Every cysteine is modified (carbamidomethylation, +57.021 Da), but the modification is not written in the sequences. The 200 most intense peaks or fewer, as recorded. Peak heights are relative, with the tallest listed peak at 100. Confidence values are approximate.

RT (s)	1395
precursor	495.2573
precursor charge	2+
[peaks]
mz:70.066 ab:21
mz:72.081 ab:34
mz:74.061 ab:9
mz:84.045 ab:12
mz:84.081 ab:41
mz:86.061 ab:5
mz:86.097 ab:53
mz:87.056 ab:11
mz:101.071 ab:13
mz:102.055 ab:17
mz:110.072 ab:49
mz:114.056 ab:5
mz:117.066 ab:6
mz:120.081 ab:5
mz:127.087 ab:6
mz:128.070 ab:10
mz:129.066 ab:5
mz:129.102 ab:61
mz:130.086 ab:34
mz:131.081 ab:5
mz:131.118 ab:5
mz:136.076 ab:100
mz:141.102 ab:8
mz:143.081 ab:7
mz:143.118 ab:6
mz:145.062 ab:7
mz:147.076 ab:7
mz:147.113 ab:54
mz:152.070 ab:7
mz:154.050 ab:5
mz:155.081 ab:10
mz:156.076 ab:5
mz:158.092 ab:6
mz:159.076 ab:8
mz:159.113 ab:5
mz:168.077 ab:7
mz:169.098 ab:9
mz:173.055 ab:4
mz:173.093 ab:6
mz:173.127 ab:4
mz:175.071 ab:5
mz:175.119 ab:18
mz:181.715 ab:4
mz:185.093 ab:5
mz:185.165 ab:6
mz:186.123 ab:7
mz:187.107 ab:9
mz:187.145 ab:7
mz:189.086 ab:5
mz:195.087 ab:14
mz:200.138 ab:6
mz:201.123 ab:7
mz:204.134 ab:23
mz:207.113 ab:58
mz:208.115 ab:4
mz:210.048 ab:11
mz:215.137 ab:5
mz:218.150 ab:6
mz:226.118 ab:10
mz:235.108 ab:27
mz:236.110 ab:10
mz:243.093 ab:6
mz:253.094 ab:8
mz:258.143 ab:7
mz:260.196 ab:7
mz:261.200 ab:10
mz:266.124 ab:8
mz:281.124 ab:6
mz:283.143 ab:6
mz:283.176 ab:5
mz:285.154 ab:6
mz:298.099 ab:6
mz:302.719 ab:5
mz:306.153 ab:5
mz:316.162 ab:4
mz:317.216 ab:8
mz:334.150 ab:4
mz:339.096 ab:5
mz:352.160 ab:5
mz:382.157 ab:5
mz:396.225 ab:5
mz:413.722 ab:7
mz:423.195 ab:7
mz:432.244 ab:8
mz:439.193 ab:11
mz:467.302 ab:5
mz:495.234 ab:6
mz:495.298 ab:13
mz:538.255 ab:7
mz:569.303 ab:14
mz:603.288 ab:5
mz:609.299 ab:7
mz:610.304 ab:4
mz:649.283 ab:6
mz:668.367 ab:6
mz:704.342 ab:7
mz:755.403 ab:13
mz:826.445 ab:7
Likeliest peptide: YASVHDVAK
Confidence: secure, 99%
Modified residues: none
Intensity explained: 50%
Taxon: Caenorhabditis elegans
Stretches of unproven order: none
Marked peaks: 72.081 = immonium V, 84.081 = immonium K-NH3, 110.072 = immonium H, 129.102 = y1-H2O, 130.086 = y1-NH3, 136.076 = immonium Y, 147.113 = y1, 200.138 = y2-H2O, 201.123 = y2-NH3, 207.113 = a2, 208.115 = a2 isotope, 218.150 = y2, 235.108 = b2, 236.110 = b2 isotope, 258.143 = ASV internal, 285.154 = y5++, 317.216 = y3, 352.160 = VHD internal, 413.722 = y8++, 423.195 = HDVA internal, 432.244 = y4, 439.193 = SVHD internal, 569.303 = y5, 668.367 = y6, 755.403 = y7, 826.445 = y8

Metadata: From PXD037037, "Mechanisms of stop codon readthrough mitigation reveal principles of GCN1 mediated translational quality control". Species in the dataset: Caenorhabditis elegans and Homo sapiens. Enzyme: trypsin. Run on Q Exactive HF, fragmented with HCD.